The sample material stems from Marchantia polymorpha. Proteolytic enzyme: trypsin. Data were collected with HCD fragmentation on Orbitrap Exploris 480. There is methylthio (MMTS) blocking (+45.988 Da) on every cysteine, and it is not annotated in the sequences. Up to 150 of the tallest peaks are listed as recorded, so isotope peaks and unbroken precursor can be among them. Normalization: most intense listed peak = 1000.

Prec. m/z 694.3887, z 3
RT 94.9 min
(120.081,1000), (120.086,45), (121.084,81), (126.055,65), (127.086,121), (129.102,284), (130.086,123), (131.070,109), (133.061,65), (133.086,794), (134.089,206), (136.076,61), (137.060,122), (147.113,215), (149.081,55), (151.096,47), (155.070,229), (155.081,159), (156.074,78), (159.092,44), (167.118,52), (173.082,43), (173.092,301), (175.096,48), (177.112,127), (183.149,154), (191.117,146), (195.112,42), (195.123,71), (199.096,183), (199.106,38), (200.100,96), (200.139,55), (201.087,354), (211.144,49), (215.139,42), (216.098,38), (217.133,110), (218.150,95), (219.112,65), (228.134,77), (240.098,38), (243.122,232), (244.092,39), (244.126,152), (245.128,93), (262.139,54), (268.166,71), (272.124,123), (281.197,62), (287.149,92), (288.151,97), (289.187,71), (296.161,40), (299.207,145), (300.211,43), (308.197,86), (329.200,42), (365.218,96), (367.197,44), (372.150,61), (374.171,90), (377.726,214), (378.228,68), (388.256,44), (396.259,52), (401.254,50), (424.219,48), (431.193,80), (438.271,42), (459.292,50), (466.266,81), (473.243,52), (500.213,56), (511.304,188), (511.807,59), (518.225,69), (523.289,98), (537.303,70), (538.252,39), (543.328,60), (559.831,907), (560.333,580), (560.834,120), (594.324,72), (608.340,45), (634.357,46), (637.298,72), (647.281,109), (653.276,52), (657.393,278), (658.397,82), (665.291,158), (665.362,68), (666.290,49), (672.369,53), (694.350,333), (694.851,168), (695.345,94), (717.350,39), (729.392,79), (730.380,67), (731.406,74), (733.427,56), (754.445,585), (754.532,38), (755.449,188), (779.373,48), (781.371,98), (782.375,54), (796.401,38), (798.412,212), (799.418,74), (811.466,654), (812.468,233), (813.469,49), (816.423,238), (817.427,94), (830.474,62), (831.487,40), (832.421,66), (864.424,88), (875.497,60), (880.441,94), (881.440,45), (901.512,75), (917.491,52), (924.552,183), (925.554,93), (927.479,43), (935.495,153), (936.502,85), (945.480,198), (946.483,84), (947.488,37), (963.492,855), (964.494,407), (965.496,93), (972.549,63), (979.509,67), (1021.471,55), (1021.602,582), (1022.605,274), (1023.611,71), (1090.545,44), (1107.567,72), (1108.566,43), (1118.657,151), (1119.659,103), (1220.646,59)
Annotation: 147.113 y1 +K | 218.150 y2 +A | 289.187 y3 +A | 388.256 y4 +V | 459.292 y5 +A | 657.393 y7 +PT | 329.200 y7++ | 754.445 y8 +P | 377.726 y8++ | 811.466 y9 +G | 924.552 y10 +L | 1021.602 y11 +P | 511.304 y11++ | 1118.657 y12 +P | 559.831 y12++ | 200.139 b2 +KA | 299.207 b3 +V | 396.259 b4 +P | 543.328 b5 +F | 672.369 b6 +E | 729.392 b7 +G | 816.423 b8 +S | 963.492 b9 +F | 129.102 y1-H2O | 130.086 y1-NH3 | 281.197 b3-H2O | 798.412 b8-H2O | 945.480 b9-H2O | 473.243 b9-H2O++ | 935.495 a9 | 127.086 internal GP-CO | 155.081 internal GP | 167.118 internal PP-CO | 173.092 internal TA | 183.149 internal PL-CO | 195.112 internal PP | 199.106 internal PT | 211.144 internal PL | 217.133 internal PF-CO | 245.128 internal PF | 268.166 internal AVP | 296.161 internal PPT | 308.197 internal PPL | 365.218 internal PPLG | 367.197 internal PPTA | 374.171 internal PFE | 431.193 internal PFEG | 466.266 internal PPTAV | 518.225 internal PFEGS | 537.303 internal PPTAVA | 665.291 internal PFEGSF | 120.081 Imm-F | 121.084 Imm-F 13C | 300.211 b3 13C | 378.228 y8++ 13C | 511.807 y11++ 13C | 560.333 y12++ 13C | 560.834 y12++ 13C2 | 658.397 y7 13C | 666.290 internal PFEGSF 13C | 755.449 y8 13C | 799.418 b8-H2O 13C | 812.468 y9 13C | 813.469 y9 13C2 | 817.427 b8 13C | 925.554 y10 13C | 936.502 a9 13C | 946.483 b9-H2O 13C | 947.488 b9-H2O 13C2 | 964.494 b9 13C | 965.496 b9 13C2 | 1022.605 y11 13C | 1023.611 y11 13C2 | 1119.659 y12 13C
Proposed peptides: {"KAVPFEGSFPPLGPPTAVAAK": 0.90}
Mods: none
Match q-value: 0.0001
Protein match: Uncharacterized protein (AXG93_399s1250, A0A176WL04)
Position in protein: 750-770
Residues whose order the peaks leave open: K1-A2, P15-T16